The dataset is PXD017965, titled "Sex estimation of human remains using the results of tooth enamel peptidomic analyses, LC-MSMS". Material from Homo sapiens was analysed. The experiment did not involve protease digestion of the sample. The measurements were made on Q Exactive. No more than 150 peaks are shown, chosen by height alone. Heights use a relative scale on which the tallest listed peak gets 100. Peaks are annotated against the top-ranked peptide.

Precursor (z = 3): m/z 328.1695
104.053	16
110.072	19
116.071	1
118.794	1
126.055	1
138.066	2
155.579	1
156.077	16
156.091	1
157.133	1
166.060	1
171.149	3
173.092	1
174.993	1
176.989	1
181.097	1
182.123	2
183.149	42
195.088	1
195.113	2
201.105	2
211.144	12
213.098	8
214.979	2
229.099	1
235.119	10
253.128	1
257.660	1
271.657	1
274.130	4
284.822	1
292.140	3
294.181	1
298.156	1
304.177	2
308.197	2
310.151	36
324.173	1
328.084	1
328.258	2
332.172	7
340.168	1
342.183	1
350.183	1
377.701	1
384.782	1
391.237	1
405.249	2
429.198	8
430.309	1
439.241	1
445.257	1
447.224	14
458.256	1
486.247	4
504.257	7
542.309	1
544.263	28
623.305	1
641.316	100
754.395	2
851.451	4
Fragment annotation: 156.077 y1 +H, 213.098 y2 +G, 310.151 y3 +P, 155.579 y3²⁺, 544.263 y5 +PH, 641.316 y6 +P, 754.395 y7 +L, 377.701 y7²⁺, 851.451 y8 +P, 229.099 b2 +MP, 342.183 b3 +L, 439.241 b4 +P, 138.066 y1-H2O, 195.088 y2-H2O, 292.140 y3-H2O, 429.198 y4-H2O, 324.173 b3-H2O, 201.105 a2, 183.149 internal PL-CO, 195.113 internal PP, 211.144 internal PL, 235.119 internal PH, 308.197 internal PLP, 332.172 internal PPH, 405.249 internal PLPP, 445.257 internal LPPH, 486.247 internal PPHPG, 542.309 internal PLPPH, 104.053 Imm-M, 110.072 Imm-H
Top candidate: MPLPPHPGH
Confidence: 99%
Modifications: none
Elemental formula: C45H67N13O10S
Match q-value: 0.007
Precursor neutral mass: 981.487 Da
Residues whose order the peaks leave open: P5-H6